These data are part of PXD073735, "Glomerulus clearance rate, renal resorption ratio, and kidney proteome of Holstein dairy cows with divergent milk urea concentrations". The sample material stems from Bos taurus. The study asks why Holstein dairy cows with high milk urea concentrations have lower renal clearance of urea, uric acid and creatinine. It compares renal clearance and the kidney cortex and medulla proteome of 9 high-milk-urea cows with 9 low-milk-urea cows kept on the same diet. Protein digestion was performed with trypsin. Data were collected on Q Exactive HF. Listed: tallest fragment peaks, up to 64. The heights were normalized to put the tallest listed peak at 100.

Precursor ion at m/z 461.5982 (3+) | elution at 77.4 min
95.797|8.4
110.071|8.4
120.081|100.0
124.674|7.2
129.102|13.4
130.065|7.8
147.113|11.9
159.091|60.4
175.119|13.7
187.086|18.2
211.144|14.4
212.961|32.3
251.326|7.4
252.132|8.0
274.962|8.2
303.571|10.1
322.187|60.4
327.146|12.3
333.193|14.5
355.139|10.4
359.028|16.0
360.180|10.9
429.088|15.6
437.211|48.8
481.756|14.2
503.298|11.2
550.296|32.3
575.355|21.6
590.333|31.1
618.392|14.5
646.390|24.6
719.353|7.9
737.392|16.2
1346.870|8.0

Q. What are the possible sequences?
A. LPLPPGAFSGLWK - 0.99

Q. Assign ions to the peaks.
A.
120.081 Imm-F
129.102 y(1)-18
147.113 y(1)
159.091 Imm-W
211.144 b(2)
333.193 y(2)
481.756 y(9)^2
503.298 y(4)
575.355 b(6)
590.333 y(5)
646.390 b(7)
737.392 y(6)

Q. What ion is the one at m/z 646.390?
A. The m/z 646.390 peak is b(7), meaning the first 7 residues (LPLPPGA), charge 1+.

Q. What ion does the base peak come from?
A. The peak at m/z 120.081 is the ion Imm-F, which here means the immonium ion of phenylalanine.

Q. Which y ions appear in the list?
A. y1, y2, y4, y5, y6 and y9.

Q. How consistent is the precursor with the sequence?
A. With a calculated m/z of 461.5992, the error comes to -2.2 ppm.